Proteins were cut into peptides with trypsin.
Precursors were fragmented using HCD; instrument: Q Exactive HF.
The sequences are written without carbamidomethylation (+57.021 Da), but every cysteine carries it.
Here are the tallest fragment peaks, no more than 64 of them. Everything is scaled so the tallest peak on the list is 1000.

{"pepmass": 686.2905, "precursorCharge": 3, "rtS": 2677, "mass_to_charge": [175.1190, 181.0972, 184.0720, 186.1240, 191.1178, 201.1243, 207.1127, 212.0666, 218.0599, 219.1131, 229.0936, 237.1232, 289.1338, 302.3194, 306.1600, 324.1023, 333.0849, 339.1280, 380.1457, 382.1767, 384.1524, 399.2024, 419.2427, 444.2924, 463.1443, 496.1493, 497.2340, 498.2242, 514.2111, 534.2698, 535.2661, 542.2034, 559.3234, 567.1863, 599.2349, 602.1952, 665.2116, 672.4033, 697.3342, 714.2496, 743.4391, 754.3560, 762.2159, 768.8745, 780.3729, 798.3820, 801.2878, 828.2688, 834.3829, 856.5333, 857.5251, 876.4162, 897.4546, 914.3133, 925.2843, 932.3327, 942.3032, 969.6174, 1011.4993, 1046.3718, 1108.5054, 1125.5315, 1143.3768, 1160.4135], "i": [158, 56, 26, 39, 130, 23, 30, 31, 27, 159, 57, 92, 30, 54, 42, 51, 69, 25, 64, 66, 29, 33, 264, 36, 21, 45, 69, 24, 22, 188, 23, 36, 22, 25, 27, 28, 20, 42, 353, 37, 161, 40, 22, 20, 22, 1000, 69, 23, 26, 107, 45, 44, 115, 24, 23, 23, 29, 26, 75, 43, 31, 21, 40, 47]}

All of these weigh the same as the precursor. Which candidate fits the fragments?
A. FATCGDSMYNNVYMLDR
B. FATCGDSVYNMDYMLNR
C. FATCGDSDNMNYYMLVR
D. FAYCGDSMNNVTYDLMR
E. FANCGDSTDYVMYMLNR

Answer: D
Matches among the b and y ions: 4 for A, 2 for B, 2 for C, 18 for D and 2 for E.

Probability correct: 99%
Marked peaks:
y1	175.1190
a2	191.1178
internal VT	201.1243
internal CG	218.0599
b2	219.1131
internal NN	229.0936
y2-NH3	289.1338
y2	306.1600
internal YC	324.1023
internal CGD	333.0849
internal TYD	380.1457
b3	382.1767
y3	419.2427
internal YCGD	496.1493
a4	514.2111
y4	534.2698
b4	542.2034
b5	599.2349
y5	697.3342
b6	714.2496
y6-H2O	780.3729
y6	798.3820
b7	801.2878
y7	897.4546
b8-H2O	914.3133
b8	932.3327
y8	1011.4993
b9	1046.3718
y9-NH3	1108.5054
y9	1125.5315
b10-NH3	1143.3768
b10	1160.4135